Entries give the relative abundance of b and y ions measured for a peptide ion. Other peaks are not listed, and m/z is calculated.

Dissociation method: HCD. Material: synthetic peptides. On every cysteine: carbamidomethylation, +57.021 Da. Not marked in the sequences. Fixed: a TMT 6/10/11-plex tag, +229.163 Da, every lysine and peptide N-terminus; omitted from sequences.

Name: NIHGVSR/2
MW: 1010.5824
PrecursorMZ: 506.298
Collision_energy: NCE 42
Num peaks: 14
175.119 78 y1
262.151 10 y2
278.154 5 y5^2
326.192 100 b4^2
344.213 71 b1
375.727 7 b5^2
418.241 28 y4
419.243 10 b6^2
457.297 69 b2
555.300 28 y5
594.356 23 b3
651.378 29 b4
668.384 16 y6
750.446 9 b5

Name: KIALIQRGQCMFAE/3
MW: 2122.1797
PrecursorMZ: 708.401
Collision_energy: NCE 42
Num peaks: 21
148.060 100 y1
219.098 42 y2
294.218 77 b1^2
350.760 63 b2^2
386.278 98 b3^2
442.820 90 b4^2
499.362 66 b5^2
563.392 53 b6^2
587.428 53 b1
641.442 12 b7^2
669.953 35 b8^2
700.512 20 b2
733.982 17 b9^2
771.549 15 b3
813.998 41 b10^2
879.518 12 b11^2
884.633 23 b4
997.717 15 b5
1126.477 6 y9
1239.561 8 y10
1352.645 10 y11

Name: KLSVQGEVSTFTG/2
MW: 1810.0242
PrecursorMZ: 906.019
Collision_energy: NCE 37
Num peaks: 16
177.087 6 y2
324.155 2 y3
536.350 22 b6^2
587.428 8 b1
600.871 100 b7^2
650.405 31 b8^2
693.922 16 b9^2
700.512 6 b2
744.445 2 b10^2
787.544 8 b3
886.613 6 b4
1014.671 6 b5
1071.693 3 b6
1200.735 11 b7
1299.804 2 b8
1386.836 1 b9

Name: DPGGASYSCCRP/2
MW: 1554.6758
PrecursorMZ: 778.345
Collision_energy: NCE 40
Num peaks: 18
116.071 6 y1
272.172 3 y2
345.197 99 b1
432.202 3 y3
442.250 3 b2
556.293 4 b4
592.233 3 y4
627.330 11 b5
679.265 6 y5
714.362 16 b6
720.814 6 b11^2
842.328 3 y6
877.425 4 b7
929.360 4 y7
964.457 3 b8
1057.419 4 y9
1114.440 25 y10
1211.493 100 y11

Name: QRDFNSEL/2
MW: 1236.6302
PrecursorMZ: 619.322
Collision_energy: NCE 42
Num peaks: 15
132.102 62 y1
261.145 3 y2
348.177 3 y3
358.229 68 b1
388.716 21 b4^2
445.738 100 b5^2
489.254 50 b6^2
514.330 15 b2
553.775 65 b7^2
629.357 32 b3
776.425 18 b4
880.416 9 y7
890.468 26 b5
977.500 6 b6
1106.543 6 b7

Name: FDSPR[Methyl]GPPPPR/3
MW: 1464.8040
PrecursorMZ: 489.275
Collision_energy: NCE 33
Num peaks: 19
175.119 19 y1
272.172 7 y2
282.169 10 y5^2
310.679 3 y6^2
369.224 6 y3
377.239 3 b1
423.737 11 b5^2
452.248 40 b6^2
466.277 18 y4
487.780 100 y9^2
492.266 69 b2
500.774 13 b7^2
545.294 2 y10^2
549.301 9 b8^2
563.330 19 y5
579.298 14 b3
597.827 8 b9^2
620.352 25 y6
646.353 8 b10^2

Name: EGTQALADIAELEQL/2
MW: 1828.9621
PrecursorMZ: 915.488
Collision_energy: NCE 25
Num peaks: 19
132.102 4 y1
260.160 67 y2
359.213 4 b1
389.203 23 y3
502.287 12 y4
517.282 4 b3
631.330 10 y5
645.341 13 b4
702.367 8 y6
716.378 31 b5
815.451 2 y7
829.462 52 b6
900.499 52 b7
1015.526 100 b8
1128.610 79 b9
1199.647 60 b10
1328.690 79 b11
1441.774 46 b12
1570.816 46 b13